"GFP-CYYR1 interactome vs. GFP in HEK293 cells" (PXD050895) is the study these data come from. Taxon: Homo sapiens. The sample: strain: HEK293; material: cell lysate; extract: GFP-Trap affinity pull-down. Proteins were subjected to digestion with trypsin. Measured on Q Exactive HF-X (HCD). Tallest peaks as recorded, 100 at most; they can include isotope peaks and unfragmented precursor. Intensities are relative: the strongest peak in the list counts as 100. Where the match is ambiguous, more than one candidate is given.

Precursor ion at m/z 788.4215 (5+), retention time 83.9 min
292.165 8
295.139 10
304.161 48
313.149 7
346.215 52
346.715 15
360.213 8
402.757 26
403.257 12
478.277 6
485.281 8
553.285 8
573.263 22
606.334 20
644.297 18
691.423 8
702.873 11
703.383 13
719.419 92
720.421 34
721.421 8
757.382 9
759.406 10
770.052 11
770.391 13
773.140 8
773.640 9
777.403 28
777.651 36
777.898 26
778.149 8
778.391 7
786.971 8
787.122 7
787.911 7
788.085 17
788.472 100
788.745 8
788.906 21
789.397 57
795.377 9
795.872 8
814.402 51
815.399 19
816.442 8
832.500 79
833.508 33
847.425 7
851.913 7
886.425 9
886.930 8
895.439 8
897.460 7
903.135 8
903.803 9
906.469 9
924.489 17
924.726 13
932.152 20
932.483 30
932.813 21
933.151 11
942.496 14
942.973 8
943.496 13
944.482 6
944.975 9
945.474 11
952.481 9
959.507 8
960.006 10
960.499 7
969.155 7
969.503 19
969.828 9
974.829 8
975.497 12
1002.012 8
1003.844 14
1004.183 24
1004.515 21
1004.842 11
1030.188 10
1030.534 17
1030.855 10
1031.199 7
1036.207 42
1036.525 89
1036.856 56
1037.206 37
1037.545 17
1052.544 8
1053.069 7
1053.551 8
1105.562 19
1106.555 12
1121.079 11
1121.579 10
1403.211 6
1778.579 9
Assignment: AGLLHNILPSQSTDLHHSVGTELLSLVYKGIAPGDER
How sure: 0.99
PTMs: none | Precursor mass error: +0.3 ppm | Matched intensity: 48% | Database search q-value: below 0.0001 | Taxon: Homo sapiens | Precursor neutral mass: 3937.071 Da
Fragment annotation:
292.165  YK internal
295.139  PSQ-H2O internal
304.161  y2
313.149  PSQ internal
360.213  b7²⁺
478.277  LLHN internal
553.285  y10²⁺
573.263  y5
606.334  b6
644.297  y6
691.423  a7
702.873  y13²⁺
719.419  b7
720.421  b7+i
721.421  b7+2i
757.382  y7
759.406  y14²⁺
770.052  b22³⁺
770.391  b22³⁺+i
814.402  y8
815.399  y8+i
832.500  b8
833.508  b8+i
903.135  y25³⁺
924.489  y9-H2O
932.152  y26³⁺
932.483  y26³⁺+i
932.813  y26³⁺+2i
933.151  y26³⁺+3i
942.496  y9
943.496  y9+i
952.481  b18-H2O²⁺
959.507  y18²⁺
960.006  y18²⁺+i
974.829  y27³⁺
1002.012  b19-H2O²⁺
1003.844  y28³⁺
1004.183  y28³⁺+i
1004.515  y28³⁺+2i
1004.842  y28³⁺+3i
1036.207  y29³⁺
1052.544  y20²⁺
1105.562  y10
1121.079  y21²⁺
1121.579  y21²⁺+i